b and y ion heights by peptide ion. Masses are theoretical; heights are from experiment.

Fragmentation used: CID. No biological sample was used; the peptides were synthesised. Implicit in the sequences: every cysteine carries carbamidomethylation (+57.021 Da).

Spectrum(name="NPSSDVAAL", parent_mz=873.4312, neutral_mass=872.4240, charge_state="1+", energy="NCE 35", peaks=[(501.194, 100, "b5"), (575.304, 20, "y6"), (600.262, 360, "b6"), (662.336, 20, "y7"), (671.299, 509, "b7"), (742.337, 999, "b8"), (759.388, 130, "y8")])

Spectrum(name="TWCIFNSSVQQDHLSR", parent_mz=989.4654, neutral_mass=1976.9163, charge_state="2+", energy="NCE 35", peaks=[(288.134, 111, "b2"), (375.235, 55, "y3"), (448.165, 166, "b3"), (491.757, 222, "y8²⁺"), (512.294, 555, "y4"), (561.249, 222, "b4"), (578.789, 55, "y10²⁺"), (627.321, 222, "y5"), (708.317, 111, "b5"), (709.345, 222, "y12²⁺"), (755.379, 500, "y6"), (765.887, 55, "y13²⁺"), (802.352, 111, "b13²⁺"), (822.360, 166, "b6"), (845.902, 999, "y14²⁺"), (858.894, 333, "b14²⁺"), (883.438, 943, "y7"), (902.410, 55, "b15²⁺"), (909.392, 55, "b7"), (938.942, 278, "y15²⁺"), (1069.538, 444, "y9"), (1095.493, 55, "b9"), (1156.571, 389, "y10"), (1223.551, 111, "b10"), (1270.613, 833, "y11"), (1351.610, 111, "b11"), (1417.682, 611, "y12"), (1466.637, 55, "b12"), (1530.766, 166, "y13"), (1603.696, 111, "b13"), (1716.780, 333, "b14"), (1803.812, 222, "b15")])

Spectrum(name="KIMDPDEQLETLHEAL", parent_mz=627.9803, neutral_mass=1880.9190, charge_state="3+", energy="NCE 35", peaks=[(373.227, 10, "b3"), (463.253, 20, "y8²⁺"), (469.241, 40, "y4"), (479.221, 40, "b8²⁺"), (488.254, 30, "b4"), (527.282, 20, "y9²⁺"), (535.763, 130, "b9²⁺"), (582.325, 30, "y5"), (585.307, 240, "b5"), (600.284, 110, "b10²⁺"), (650.808, 40, "b11²⁺"), (683.372, 50, "y6"), (700.333, 10, "b6"), (707.350, 30, "b12²⁺"), (755.357, 30, "y13²⁺"), (775.880, 50, "b13²⁺"), (812.415, 80, "y7"), (820.877, 70, "y14²⁺"), (829.376, 20, "b7"), (840.401, 180, "b14²⁺"), (875.919, 999, "b15²⁺"), (877.419, 500, "y15²⁺"), (925.499, 20, "y8"), (957.435, 20, "b8")])

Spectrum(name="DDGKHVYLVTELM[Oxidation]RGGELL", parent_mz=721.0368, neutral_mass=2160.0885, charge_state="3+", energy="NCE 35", peaks=[(245.186, 30, "y2"), (464.730, 20, "b8²⁺"), (488.271, 20, "y5"), (514.264, 50, "b9²⁺"), (564.788, 40, "b10²⁺"), (567.795, 20, "y10²⁺"), (629.309, 70, "b11²⁺"), (644.373, 50, "y6"), (652.305, 20, "b6"), (673.871, 10, "y12²⁺"), (685.851, 60, "b12²⁺"), (759.369, 60, "b13²⁺"), (791.408, 50, "y7"), (815.368, 20, "b7"), (837.419, 110, "b14²⁺"), (865.930, 50, "b15²⁺"), (873.466, 10, "y15²⁺"), (894.441, 80, "b16²⁺"), (904.492, 40, "y8"), (928.452, 20, "b8"), (958.962, 999, "b17²⁺"), (1015.504, 260, "b18²⁺"), (1027.521, 20, "b9"), (1033.535, 20, "y9"), (1134.582, 20, "y10")])

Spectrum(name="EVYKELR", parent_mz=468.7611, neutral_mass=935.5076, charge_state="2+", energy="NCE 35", peaks=[(175.119, 154, "y1"), (288.203, 999, "y2"), (354.706, 461, "y5²⁺"), (404.240, 230, "y6²⁺"), (417.246, 384, "y3"), (545.341, 230, "y4"), (649.319, 307, "b5"), (708.404, 538, "y5")])

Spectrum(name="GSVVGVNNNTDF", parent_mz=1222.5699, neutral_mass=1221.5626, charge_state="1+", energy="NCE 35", peaks=[(382.161, 20, "y3"), (400.219, 10, "b5"), (496.204, 30, "y4"), (499.287, 100, "b6"), (610.247, 50, "y5"), (613.330, 60, "b7"), (724.290, 629, "y6"), (727.373, 90, "b8"), (823.358, 210, "y7"), (841.416, 140, "b9"), (880.380, 929, "y8"), (942.464, 270, "b10"), (979.448, 999, "y9"), (1057.491, 889, "b11"), (1078.516, 220, "y10")])

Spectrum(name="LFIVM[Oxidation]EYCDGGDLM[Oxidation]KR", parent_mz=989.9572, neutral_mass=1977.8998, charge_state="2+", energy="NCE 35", peaks=[(563.333, 300, "y4"), (620.348, 100, "b5"), (749.390, 200, "b6"), (753.805, 200, "y12²⁺"), (792.403, 999, "y7"), (803.339, 300, "y13²⁺"), (859.881, 200, "y14²⁺"), (902.901, 200, "b15²⁺"), (907.430, 300, "y8"), (912.454, 300, "b7"), (933.415, 400, "y15²⁺"), (1067.461, 300, "y9"), (1187.511, 300, "b9"), (1230.524, 300, "y10"), (1359.567, 300, "y11"), (1416.581, 200, "b12")])

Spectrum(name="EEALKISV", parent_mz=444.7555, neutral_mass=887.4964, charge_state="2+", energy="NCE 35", peaks=[(205.118, 999, "y2"), (223.652, 46, "y4²⁺"), (259.092, 139, "b2"), (280.194, 46, "y5²⁺"), (315.713, 395, "y6²⁺"), (318.202, 674, "y3"), (330.130, 116, "b3"), (380.234, 93, "y7²⁺"), (386.216, 163, "b7²⁺"), (446.297, 139, "y4"), (559.381, 372, "y5"), (571.309, 23, "b5"), (630.419, 651, "y6"), (684.393, 46, "b6"), (771.425, 93, "b7")])

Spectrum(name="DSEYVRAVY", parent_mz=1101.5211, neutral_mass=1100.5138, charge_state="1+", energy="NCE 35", peaks=[(495.172, 20, "b4"), (508.288, 10, "y4"), (594.241, 10, "b5"), (607.356, 20, "y5"), (750.342, 90, "b6"), (770.420, 190, "y6"), (821.379, 40, "b7"), (899.462, 20, "y7"), (920.447, 100, "b8"), (986.494, 999, "y8")])

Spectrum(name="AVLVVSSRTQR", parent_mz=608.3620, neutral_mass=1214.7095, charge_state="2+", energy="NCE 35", peaks=[(171.113, 34, "b2"), (175.119, 138, "y1"), (284.197, 999, "b3"), (303.178, 103, "y2"), (324.183, 34, "y5²⁺"), (367.699, 69, "y6²⁺"), (383.265, 637, "b4"), (404.225, 413, "y3"), (417.233, 69, "y7²⁺"), (457.277, 17, "b9²⁺"), (466.767, 172, "y8²⁺"), (482.334, 138, "b5"), (521.306, 34, "b10²⁺"), (523.309, 327, "y9²⁺"), (560.326, 103, "y4"), (569.366, 103, "b6"), (572.844, 121, "y10²⁺"), (647.358, 52, "y5"), (656.398, 34, "b7"), (734.390, 276, "y6"), (812.499, 327, "b8"), (833.459, 327, "y7"), (913.547, 155, "b9"), (932.527, 155, "y8"), (1041.605, 861, "b10"), (1045.611, 52, "y9")])

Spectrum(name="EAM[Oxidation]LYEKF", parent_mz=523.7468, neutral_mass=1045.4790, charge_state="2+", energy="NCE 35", peaks=[(166.086, 240, "y1"), (201.087, 20, "b2"), (294.181, 609, "y2"), (348.122, 50, "b3"), (423.224, 999, "y3"), (441.207, 60, "b7²⁺"), (459.225, 20, "y7²⁺"), (461.206, 50, "b4"), (586.287, 879, "y4"), (624.270, 60, "b5"), (699.371, 360, "y5"), (753.312, 120, "b6"), (846.407, 80, "y6"), (881.407, 130, "b7")])